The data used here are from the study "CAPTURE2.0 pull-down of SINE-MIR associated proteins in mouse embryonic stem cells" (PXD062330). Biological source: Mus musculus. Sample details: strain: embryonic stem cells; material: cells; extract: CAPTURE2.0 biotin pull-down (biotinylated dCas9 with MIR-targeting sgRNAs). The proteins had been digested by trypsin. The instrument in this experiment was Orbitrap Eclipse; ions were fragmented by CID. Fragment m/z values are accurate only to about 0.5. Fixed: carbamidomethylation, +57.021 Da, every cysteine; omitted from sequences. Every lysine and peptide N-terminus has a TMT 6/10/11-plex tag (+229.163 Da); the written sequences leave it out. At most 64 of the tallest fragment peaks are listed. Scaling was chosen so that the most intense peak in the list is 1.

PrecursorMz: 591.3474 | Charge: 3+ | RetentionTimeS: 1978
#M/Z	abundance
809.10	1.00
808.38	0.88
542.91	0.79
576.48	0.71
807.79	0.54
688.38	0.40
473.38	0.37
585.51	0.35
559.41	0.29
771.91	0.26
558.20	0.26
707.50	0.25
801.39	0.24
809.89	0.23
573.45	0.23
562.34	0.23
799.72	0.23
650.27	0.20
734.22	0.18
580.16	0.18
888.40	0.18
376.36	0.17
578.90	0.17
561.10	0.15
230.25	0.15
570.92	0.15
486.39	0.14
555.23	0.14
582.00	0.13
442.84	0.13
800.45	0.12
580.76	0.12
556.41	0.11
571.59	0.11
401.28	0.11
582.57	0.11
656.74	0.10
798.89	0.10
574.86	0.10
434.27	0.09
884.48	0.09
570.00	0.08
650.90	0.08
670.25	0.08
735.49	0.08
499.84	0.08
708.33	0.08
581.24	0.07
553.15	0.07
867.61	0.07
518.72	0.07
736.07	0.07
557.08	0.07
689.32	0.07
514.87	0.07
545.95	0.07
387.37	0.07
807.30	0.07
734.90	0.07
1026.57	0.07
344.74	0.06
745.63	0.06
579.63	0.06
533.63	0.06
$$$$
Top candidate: ETVELSPTGRPK
Match confidence: 99%
Mods: only the fixed ones | Chemical formula: C72[13C]8H136N18[15N]2O24 | Calculated mass: 1771.0245 Da | Intensity explained: 31% | Backbone bonds with an ion: 7 of 11 | Measured neutral mass: 1771.020 Da | Order not shown by the fragments: T2-V3, P7-R10
Peaks accounted for:
376.36 → y1
473.38 → y2
884.48 → y6
442.84 → y6^2
486.39 → y7^2
542.91 → y8^2
707.50 → y11^2
559.41 → b3
688.38 → b4
801.39 → b5
888.40 → b6
650.27 → b10^2
867.61 → y6-NH3
585.51 → p-H2O^3
689.32 → b4 M+1